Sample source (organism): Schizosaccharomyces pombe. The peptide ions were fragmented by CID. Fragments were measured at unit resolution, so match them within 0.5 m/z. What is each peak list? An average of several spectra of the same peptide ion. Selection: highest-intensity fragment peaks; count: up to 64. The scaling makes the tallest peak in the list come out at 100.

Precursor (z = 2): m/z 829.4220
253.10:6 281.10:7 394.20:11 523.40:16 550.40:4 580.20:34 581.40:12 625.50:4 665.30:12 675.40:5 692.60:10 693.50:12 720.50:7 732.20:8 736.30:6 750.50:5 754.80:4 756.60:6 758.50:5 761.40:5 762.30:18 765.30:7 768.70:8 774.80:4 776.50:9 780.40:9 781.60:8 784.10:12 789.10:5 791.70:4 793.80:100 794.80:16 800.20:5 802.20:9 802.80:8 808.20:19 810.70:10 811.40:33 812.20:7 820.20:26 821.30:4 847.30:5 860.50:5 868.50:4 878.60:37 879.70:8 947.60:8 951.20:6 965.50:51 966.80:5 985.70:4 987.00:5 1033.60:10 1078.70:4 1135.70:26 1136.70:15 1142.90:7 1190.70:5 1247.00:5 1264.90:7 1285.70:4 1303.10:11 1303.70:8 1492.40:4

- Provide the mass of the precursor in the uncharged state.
  Neutral mass: 1656.829 Da; formula: (m/z − 1.00728) × 2.

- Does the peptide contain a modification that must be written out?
  Yes; cyclised carbamidomethylation on C1.

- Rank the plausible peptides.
  C[Pyro-carbamidomethyl]HLEGLSPAELIAHK [99%]

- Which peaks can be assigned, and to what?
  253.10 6 a2
281.10 7 b2
394.20 11 b3
523.40 16 b4
550.40 4 n/a
580.20 34 b5
581.40 12 n/a
625.50 4 n/a
665.30 12 a6
675.40 5 b6-H2O
692.60 10 y6-H2O
693.50 12 b6
720.50 7 n/a
732.20 8 n/a
736.30 6 n/a
750.50 5 n/a
754.80 4 n/a
756.60 6 n/a
758.50 5 n/a
761.40 5 n/a
762.30 18 b7-H2O
765.30 7 n/a
768.70 8 n/a
774.80 4 n/a
776.50 9 n/a
780.40 9 b7
781.60 8 n/a
784.10 12 n/a
789.10 5 n/a
791.70 4 n/a
793.80 100 n/a
794.80 16 n/a
800.20 5 n/a
802.20 9 n/a
802.80 8 n/a
808.20 19 n/a
810.70 10 n/a
811.40 33 n/a
812.20 7 n/a
820.20 26 precursor-H2O++
821.30 4 n/a
847.30 5 n/a
860.50 5 n/a
868.50 4 n/a
878.60 37 y8
879.70 8 y8 isotope
947.60 8 y9-H2O
951.20 6 n/a
965.50 51 y9
966.80 5 n/a
985.70 4 n/a
987.00 5 n/a
1033.60 10 n/a
1078.70 4 y10
1135.70 26 y11
1136.70 15 y11 isotope
1142.90 7 n/a
1190.70 5 b11
1247.00 5 n/a
1264.90 7 y12
1285.70 4 b12-H2O
1303.10 11 n/a
1303.70 8 b12
1492.40 4 n/a

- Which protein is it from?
  Probable DNA-directed RNA polymerase I subunit RPA2 (rpa2, Q9P7X8), residues 149 to 163.